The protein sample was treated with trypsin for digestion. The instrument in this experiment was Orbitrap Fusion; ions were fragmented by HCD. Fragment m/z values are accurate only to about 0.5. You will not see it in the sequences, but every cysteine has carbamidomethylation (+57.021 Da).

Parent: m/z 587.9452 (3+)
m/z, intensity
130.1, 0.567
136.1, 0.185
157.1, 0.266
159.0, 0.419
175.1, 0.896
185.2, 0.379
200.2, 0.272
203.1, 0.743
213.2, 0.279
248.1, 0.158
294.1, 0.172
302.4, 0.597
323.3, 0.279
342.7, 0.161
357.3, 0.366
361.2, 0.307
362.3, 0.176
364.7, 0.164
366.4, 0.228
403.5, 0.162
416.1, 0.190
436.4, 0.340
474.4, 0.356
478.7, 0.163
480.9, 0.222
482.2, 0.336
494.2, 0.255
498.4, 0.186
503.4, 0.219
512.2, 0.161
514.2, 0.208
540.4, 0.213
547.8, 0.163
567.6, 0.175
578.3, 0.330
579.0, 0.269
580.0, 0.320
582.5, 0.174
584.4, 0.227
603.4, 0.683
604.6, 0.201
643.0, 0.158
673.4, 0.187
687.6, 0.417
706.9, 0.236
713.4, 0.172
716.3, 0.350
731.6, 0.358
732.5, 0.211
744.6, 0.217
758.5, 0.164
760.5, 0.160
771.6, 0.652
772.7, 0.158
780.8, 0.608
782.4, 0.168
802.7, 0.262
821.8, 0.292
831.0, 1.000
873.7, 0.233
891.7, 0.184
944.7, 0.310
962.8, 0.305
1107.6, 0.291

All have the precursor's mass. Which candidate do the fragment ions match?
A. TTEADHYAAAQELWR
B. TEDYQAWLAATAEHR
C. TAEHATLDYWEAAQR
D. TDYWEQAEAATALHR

Choice A, TTEADHYAAAQELWR.

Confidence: 99%
Identified fragments: immonium Y at 136.1, y1-H2O+ at 157.1, immonium W at 159.0, y1+ or a2+ at 175.1, b2-H2O+ at 185.2, b2+ at 203.1, y4++ at 302.4, y2+ at 361.2, y5++ at 366.4, b8-H2O++ at 436.4, y3+ at 474.4, b9++ at 480.9, y4+ at 603.4, y4+ iso1 at 604.6, y5-H2O+ at 713.4, y12++ at 716.3, y5+ at 731.6, y5+ iso1 at 732.5, y13++ at 780.8, y6+ at 802.7, y14++ at 831.0, y7+ at 873.7, y8+ at 944.7, y9+ at 1107.6